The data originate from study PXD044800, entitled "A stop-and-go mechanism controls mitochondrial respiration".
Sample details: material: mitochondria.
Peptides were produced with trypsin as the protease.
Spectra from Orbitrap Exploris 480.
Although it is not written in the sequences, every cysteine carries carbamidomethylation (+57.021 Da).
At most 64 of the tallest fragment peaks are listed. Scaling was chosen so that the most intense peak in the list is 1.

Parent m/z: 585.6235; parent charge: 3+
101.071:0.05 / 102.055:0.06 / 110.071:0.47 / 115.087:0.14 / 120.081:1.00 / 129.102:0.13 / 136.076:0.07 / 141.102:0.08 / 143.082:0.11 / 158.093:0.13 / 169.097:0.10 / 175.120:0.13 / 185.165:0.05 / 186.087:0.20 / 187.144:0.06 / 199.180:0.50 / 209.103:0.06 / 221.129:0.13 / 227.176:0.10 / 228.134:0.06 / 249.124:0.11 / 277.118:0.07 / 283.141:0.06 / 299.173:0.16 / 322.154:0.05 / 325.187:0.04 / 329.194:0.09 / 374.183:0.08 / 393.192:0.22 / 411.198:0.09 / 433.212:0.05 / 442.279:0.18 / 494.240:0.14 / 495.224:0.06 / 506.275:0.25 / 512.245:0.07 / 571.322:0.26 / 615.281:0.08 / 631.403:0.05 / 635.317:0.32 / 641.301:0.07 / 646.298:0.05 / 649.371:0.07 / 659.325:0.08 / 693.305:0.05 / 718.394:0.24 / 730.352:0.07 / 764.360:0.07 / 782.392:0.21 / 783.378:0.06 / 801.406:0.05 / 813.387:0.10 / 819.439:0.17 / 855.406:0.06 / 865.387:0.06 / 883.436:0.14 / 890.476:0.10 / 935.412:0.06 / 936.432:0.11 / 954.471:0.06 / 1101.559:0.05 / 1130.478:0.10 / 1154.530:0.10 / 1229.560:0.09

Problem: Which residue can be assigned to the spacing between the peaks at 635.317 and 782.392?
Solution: It works out to 147.075, which fits phenylalanine (F) (residue mass 147.068).

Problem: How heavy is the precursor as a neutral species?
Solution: The neutral mass is 1753.849 Da, from (m/z − 1.00728) × 3.

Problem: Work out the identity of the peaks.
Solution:
| m/z | ion |
|---|---|
| 175.120 | y1 +R |
| 322.154 | y2 +M[+15.9949] |
| 393.192 | y3 +A |
| 506.275 | y4 +L |
| 635.317 | y5 +E |
| 782.392 | y6 +F |
| 883.436 | y7 +T |
| 954.471 | y8 +A |
| 143.082 | b2 +AA |
| 158.093 | y1-NH3 |
| 329.194 | y3-CH4SO |
| 442.279 | y4-CH4SO |
| 571.322 | y5-CH4SO |
| 718.394 | y6-CH4SO |
| 819.439 | y7-CH4SO |
| 433.212 | y7-H2O^2+ |
| 890.476 | y8-CH4SO |
| 783.378 | b9-H2O |
| 855.406 | b10-NH3 |
| 115.087 | a2 |
| 283.141 | internal PAN |
| 411.198 | internal PANGA |
| 512.245 | internal PANGAT |
| 102.055 | Imm-E |
| 120.081 | Imm-F |

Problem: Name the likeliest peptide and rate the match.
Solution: AAPANGATFATFELAM[+15.9949]R
How sure: 0.99